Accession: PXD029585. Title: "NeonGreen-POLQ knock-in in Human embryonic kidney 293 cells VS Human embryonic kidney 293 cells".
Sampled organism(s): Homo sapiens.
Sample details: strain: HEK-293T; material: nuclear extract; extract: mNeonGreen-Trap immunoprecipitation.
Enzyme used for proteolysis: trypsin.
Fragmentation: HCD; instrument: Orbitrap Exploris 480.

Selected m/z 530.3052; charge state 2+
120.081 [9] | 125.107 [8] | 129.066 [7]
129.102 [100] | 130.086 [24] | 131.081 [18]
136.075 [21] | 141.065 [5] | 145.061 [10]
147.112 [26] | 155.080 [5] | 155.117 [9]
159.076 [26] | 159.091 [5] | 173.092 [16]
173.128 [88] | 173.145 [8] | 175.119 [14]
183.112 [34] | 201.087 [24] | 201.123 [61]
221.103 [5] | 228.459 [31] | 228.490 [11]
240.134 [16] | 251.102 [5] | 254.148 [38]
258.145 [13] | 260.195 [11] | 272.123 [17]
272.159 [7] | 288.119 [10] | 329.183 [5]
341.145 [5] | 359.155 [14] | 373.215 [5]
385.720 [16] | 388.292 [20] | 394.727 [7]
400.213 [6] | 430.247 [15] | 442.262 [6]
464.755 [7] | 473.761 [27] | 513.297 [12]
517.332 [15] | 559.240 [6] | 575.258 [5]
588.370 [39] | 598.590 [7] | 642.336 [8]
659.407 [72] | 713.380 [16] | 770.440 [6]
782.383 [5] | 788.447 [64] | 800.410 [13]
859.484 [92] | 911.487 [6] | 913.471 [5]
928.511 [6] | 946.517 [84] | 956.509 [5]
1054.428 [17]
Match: LSAEAAEKLK
Assignment confidence: confident
Other possibilities: none found
Modifications: none
Theoretical neutral mass: 1058.5972 Da
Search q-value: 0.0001
Observed mass: 1058.596 Da
Fragment assignments: y_1+ (147.11); y_2+ (260.20); y_3+ (388.29); y_4+ (517.33); y_5+ (588.37); y_6+ (659.41); y_7+ (788.45); y_7++ (394.73); y_8+ (859.48); y_8++ (430.25); y_9+ (946.52); y_9++ (473.76); b_2+ (201.12); b_3+ (272.16); b_8+ (800.41); y_1-H2O+ (129.10); y_1-NH3+ (130.09); y_7-H2O+ (770.44); y_7-H2O++ (385.72); y_9-H2O+ (928.51); y_9-H2O++ (464.76); b_2-H2O+ (183.11); b_3-H2O+ (254.15); a_2+ (173.13); internal SA-CO (131.08); internal SA-H2O (141.07); internal SA (159.08); internal AE-CO (173.09); internal AE (201.09); internal EK-H2O (240.13); internal EK (258.15); internal AEA (272.12); internal SAE (288.12); internal AEK (329.18); internal SAEA (359.16); internal AEKL (442.26)